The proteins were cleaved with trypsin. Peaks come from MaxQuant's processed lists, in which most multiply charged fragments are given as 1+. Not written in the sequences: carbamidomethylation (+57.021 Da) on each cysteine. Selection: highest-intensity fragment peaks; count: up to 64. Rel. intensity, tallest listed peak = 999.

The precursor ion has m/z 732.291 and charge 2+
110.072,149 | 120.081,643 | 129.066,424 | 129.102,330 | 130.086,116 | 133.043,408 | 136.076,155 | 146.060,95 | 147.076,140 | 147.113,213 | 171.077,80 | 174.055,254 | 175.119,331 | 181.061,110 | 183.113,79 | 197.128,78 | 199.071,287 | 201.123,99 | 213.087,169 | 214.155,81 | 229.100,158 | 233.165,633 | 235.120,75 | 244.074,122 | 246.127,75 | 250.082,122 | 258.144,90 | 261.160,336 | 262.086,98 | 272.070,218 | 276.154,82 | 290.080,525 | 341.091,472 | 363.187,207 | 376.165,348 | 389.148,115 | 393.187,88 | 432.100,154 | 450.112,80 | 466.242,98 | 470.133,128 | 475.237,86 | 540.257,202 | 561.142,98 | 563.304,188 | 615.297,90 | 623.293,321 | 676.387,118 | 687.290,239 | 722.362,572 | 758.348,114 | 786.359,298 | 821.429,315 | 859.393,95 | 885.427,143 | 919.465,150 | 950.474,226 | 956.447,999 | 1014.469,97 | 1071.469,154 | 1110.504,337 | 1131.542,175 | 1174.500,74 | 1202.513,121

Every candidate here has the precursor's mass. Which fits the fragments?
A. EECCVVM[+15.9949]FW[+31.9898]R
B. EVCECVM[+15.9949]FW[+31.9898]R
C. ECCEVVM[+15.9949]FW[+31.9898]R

ECCEVVM[+15.9949]FW[+31.9898]R, option C. Ion types: b and y; matched: 6 for A, 6 for B and 10 for C.

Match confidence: 0.90
Peak annotations: [(120.081, "imm(F)"), (133.043, "imm(C(cam))"), (175.119, "y1"), (262.086, "a2"), (272.070, "b2-H2O"), (290.080, "b2"), (376.165, "y2-NH3"), (389.148, "internal CEV"), (393.187, "y2"), (432.100, "b3-H2O"), (450.112, "b3"), (540.257, "y3"), (561.142, "b4-H2O"), (623.293, "y4-CH4SO"), (687.290, "y4"), (722.362, "y5-CH4SO"), (786.359, "y5"), (821.429, "y6-CH4SO"), (885.427, "y6"), (950.474, "y7-CH4SO"), (1014.469, "y7"), (1110.504, "y8-CH4SO"), (1174.500, "y8")]